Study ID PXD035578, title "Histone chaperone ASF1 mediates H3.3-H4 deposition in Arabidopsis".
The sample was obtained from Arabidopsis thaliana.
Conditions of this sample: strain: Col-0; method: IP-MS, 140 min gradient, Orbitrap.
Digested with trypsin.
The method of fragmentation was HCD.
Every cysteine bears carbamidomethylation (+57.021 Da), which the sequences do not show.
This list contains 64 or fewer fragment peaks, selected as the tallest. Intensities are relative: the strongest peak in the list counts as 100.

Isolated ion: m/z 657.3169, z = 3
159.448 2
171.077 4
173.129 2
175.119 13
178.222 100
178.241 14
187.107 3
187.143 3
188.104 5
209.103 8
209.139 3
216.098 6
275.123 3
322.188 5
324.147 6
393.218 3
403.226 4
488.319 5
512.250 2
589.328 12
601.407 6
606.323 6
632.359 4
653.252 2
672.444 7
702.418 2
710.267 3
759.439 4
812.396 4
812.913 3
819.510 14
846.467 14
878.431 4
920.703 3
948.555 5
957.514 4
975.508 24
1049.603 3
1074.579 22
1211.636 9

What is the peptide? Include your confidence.
NTNQDWHVESGLSVLDR [99%]

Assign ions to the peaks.
175.119 y1, 403.226 y3, 589.328 y5, 702.418 y6, 759.439 y7, 846.467 y8, 975.508 y9, 1074.579 y10, 1211.636 y11, 606.323 y11++, 216.098 b2, 812.396 y14-NH3++, 188.104 a2

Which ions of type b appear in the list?
b2.

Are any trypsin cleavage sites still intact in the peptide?
No.

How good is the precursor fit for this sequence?
Referenced to the computed m/z of 657.3169, the error is 0.0 ppm.

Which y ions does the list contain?
y1, y3, y5, y6, y7, y8, y9, y10 and y11.